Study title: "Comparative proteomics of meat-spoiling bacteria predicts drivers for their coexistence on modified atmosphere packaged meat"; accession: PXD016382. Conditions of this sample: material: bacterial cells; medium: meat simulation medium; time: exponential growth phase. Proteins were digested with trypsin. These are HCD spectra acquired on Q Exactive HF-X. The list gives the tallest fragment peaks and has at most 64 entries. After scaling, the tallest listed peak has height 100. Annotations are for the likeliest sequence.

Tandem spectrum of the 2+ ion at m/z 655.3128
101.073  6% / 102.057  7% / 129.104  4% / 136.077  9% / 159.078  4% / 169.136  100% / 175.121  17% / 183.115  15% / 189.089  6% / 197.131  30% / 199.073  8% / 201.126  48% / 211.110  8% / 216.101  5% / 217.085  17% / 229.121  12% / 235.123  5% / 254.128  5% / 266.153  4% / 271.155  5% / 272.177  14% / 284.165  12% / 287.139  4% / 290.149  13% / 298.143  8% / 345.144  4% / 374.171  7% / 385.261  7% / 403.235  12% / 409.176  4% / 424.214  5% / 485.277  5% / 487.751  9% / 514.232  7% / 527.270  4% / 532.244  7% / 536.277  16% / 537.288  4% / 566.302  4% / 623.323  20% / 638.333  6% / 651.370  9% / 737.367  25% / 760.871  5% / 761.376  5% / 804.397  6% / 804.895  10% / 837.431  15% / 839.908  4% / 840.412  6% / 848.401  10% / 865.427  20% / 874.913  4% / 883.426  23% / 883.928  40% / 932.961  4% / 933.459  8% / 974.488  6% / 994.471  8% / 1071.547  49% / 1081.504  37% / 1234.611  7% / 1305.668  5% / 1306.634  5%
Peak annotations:
101.073 imm. Q
102.057 a1
136.077 imm. Y
175.121 y1
201.126 a2
211.110 b2-H2O
229.121 b2
290.149 y2
298.143 b3-H2O
345.144 int(SEQ)
403.235 y3
424.214 y7-H2O++
566.302 y4
623.323 y5
737.367 y6
848.401 y7-NH3
865.427 y7
994.471 y8
1081.504 y9
Peptide matches:
- EVSEQNGYIDR - 99%
PTMs: none; Elemental formula: C54H84N16O22; Precursor mass error: +12.5 ppm; Bonds covered: 9 of 10; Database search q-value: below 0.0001